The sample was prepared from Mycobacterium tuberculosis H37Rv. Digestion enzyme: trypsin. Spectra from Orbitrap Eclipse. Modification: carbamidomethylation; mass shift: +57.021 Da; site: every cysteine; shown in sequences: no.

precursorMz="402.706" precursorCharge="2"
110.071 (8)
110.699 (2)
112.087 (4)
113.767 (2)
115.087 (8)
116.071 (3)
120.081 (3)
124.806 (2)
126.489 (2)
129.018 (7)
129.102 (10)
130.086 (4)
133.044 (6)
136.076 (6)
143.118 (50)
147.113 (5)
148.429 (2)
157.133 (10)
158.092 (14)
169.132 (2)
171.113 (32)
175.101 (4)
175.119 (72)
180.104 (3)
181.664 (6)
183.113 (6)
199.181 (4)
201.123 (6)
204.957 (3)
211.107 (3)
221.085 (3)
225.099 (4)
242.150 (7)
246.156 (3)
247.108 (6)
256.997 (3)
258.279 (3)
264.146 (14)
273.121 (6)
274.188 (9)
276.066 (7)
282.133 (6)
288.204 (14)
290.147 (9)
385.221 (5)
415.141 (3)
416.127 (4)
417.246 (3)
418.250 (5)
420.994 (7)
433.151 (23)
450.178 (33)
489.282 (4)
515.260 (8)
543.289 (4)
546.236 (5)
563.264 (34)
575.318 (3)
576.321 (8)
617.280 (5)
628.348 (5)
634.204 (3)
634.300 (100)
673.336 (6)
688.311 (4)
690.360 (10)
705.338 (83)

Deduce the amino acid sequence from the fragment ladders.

The precursor ion at m/z 402.706 carries charge 2+, so its neutral mass is 803.397 Da.

Beginning at water plus a proton (19.018), read the y ions from the C-terminus:
y1 175.119: +156.101 = R
y2 290.147: +115.028 = D
y3 450.178: +160.031 = C(+57.02)
y4 563.264: +113.086 = L/I
y5 634.300: +71.036 = A
y6 705.338: +71.038 = A
Spacing between the final y ion and MH+: 99.07 = V

b ions read from the N-terminal end; the starting point is a proton (1.007):
b2 171.113: +170.106 = a gap consistent with A + V, or G + L/I
b3 242.150: +71.037 = A
b5 515.260: +273.110 = a gap consistent with C(+57.02) + L/I, or S + W
Last b ion to MH+ minus water: 271.13 = a gap consistent with D + R

The sequence assigned to this spectrum is VAALCDR, and its computed mass is 803.396 Da. The mass differences alone cannot distinguish L from I.

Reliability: 99%
Matched peaks:
mz,ion
175.119,y1
290.147,y2
450.178,y3
563.264,y4
282.133,y4++
634.300,y5
705.338,y6
171.113,b2
242.150,b3
515.260,b5
158.092,y1-NH3
273.121,y2-NH3
433.151,y3-NH3
546.236,y4-NH3
617.280,y5-NH3
688.311,y6-NH3
143.118,a2
276.066,int. CD
112.087,immonium R-NH3
133.044,immonium C(cam)